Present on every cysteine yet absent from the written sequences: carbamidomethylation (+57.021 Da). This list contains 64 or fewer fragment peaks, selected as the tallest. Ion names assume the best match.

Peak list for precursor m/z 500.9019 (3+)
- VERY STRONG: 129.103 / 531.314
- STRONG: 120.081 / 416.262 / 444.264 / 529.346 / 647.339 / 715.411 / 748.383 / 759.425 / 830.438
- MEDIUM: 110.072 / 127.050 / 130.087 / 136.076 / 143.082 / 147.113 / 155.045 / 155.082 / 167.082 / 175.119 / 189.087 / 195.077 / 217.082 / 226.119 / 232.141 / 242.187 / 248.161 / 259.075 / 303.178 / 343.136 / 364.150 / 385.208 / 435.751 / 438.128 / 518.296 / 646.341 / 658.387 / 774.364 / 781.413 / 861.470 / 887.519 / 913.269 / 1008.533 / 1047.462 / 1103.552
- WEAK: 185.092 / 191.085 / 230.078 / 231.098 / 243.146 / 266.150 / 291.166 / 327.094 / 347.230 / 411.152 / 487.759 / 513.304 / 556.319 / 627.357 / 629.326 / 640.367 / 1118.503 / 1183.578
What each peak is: 147.113 y1; 518.296 y4; 647.339 y5; 748.383 y6; 861.470 y7; 1008.533 y8; 129.103 y1-H2O; 130.087 y1-NH3; 629.326 y5-H2O; 259.075 b2-H2O; 120.081 immonium F
Best match: EM(+15.99)SEFLTEENKK (confidence 99%)
Modified residues: oxidation on M2 | Elemental formula: C63H101N15O25S | Theoretical neutral mass: 1499.6814 Da | Bonds covered: 6 of 11 | Observed mass: 1499.684 Da
Likely also present: IKIDPSVTK/2 at m/z 500.81, with 242.187 b2; 248.161 y2; 347.230 y3; 531.314 y5; 646.341 y6; 759.425 y7; 887.519 y8

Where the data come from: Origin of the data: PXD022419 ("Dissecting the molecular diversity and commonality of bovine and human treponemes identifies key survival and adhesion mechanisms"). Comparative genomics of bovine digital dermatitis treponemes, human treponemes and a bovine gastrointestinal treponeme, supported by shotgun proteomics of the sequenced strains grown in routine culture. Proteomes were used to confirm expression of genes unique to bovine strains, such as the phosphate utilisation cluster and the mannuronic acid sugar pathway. The sample: organism: Treponema phagedenis; material: cell pellet. Protein cleavage by trypsin. Instrument | Q Exactive.